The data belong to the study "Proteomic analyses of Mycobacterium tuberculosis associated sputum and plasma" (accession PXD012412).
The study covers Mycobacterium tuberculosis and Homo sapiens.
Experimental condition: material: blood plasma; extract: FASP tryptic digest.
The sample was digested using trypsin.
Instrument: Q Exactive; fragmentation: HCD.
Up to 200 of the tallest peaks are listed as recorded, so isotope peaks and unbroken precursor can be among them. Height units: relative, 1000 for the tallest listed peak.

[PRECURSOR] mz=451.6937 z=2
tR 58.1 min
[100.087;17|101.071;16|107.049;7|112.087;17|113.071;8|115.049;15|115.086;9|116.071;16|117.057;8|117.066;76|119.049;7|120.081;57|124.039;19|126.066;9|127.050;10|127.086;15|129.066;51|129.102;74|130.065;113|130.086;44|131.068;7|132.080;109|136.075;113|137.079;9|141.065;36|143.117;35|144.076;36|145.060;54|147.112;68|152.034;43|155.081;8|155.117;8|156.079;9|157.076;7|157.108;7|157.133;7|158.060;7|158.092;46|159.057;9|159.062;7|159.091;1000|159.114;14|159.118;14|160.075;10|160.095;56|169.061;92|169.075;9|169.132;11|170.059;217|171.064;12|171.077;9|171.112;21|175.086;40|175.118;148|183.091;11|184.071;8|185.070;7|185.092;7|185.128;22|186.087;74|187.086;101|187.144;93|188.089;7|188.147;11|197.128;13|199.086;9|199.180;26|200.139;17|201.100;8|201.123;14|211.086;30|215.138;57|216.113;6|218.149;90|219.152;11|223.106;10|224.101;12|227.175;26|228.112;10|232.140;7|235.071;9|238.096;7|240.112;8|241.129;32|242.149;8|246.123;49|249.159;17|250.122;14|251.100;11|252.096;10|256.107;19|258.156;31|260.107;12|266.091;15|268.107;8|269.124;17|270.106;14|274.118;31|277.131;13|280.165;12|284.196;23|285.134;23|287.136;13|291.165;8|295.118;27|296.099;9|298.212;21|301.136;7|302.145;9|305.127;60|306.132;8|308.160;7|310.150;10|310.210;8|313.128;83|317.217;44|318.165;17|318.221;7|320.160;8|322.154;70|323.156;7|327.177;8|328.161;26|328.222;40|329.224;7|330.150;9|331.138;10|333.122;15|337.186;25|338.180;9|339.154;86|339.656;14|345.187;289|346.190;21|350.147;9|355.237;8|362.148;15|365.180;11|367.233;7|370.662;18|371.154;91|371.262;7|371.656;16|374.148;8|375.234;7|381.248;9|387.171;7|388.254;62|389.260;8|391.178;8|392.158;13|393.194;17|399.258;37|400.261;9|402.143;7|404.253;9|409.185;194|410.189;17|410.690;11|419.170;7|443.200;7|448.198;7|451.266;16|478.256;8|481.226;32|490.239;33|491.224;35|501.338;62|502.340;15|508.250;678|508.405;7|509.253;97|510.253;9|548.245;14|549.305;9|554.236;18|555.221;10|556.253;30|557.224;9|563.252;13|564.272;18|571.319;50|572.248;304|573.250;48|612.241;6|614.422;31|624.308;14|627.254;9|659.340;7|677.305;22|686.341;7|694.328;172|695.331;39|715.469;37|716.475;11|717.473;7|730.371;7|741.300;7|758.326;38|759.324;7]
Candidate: GSWYSM(+15.99)R
Confidence: 99%
Elemental formula: C39H55N11O12S | Monoisotopic mass: 901.3752 Da | Backbone bonds with an ion: 5 of 6 | Organism: Homo sapiens | Neutral mass: 901.373 Da | Order taken from the database: G1-S2
Matched peaks: 112.087 = immonium R-NH3; 117.066 = a2; 127.050 = b2-H2O; 136.075 = immonium Y; 137.079 = immonium Y+i; 145.060 = b2; 157.108 = y1-H2O; 158.092 = y1-NH3; 159.091 = immonium W; 175.118 = y1; 258.156 = y2-CH4SO; 305.127 = y2-NH3; 306.132 = y2-NH3+i; 313.128 = b3-H2O; 322.154 = y2; 323.156 = y2+i; 331.138 = b3; 345.187 = y3-CH4SO; 346.190 = y3-CH4SO+i; 370.662 = y5-H2O^2; 371.154 = y5-NH3^2; 371.656 = y5-NH3^2+i; 391.178 = y3-H2O; 392.158 = y3-NH3; 409.185 = y3; 410.189 = y3+i; 508.250 = y4-CH4SO; 509.253 = y4-CH4SO+i; 510.253 = y4-CH4SO+2i; 554.236 = y4-H2O; 555.221 = y4-NH3; 572.248 = y4; 573.250 = y4+i; 694.328 = y5-CH4SO; 695.331 = y5-CH4SO+i; 741.300 = y5-NH3; 758.326 = y5; 759.324 = y5+i